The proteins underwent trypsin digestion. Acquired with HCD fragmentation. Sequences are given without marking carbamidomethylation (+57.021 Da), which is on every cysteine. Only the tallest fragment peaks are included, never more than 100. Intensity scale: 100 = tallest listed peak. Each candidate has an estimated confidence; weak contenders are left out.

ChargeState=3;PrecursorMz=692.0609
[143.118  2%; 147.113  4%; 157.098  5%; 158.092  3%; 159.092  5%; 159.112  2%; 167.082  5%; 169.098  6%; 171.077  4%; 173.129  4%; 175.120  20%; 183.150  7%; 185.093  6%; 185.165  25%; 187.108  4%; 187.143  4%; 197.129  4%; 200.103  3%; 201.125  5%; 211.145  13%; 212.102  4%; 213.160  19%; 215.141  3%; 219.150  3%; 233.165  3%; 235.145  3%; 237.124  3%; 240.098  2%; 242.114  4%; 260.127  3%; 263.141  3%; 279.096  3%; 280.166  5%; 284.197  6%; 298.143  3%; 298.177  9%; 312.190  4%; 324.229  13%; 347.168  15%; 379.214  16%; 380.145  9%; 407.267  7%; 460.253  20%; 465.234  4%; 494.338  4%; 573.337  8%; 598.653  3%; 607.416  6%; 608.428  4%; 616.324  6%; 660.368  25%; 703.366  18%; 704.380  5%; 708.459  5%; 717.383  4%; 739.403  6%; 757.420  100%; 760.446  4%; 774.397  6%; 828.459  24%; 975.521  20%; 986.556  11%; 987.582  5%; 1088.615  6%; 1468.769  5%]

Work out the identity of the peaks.
y_7 (757.420) | a_2 (185.165) | y_6 (660.368) | y_8 (828.459) | y_9 (975.521) | y_1 (175.120) | y_4 (460.253) | b_2 (213.160) | internal PLLTYD (703.366) | y_7^2+ (379.214) | y_3 (347.168) | internal PLL (324.229) | internal PL (211.145) | b_9 (986.556) | internal TYD (380.145) | internal PSI (298.177) | y_5 (573.337) | internal PL-CO (183.150) | internal PS (185.093) | b_6 (607.416) | b_3 (284.197) | internal AP (169.098) | y_7-H2O (739.403) | y_10 (1088.615) | internal PS-CO (157.098) | internal PS-H2O (167.082) | internal SI (201.125) | internal PSI-H2O (280.166) | internal LT-H2O (197.129) | b_5 (494.338) | internal LT-CO (187.143) | internal SI-CO (173.129) | internal LT (215.141) | internal YD (279.096) | y_1-NH3 (158.092)

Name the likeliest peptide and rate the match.
1. LVAPLLTYDLFAPSIIGDR, probability 99%

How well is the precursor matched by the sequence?
Referenced to the computed m/z of 692.0576, the error is +4.7 ppm.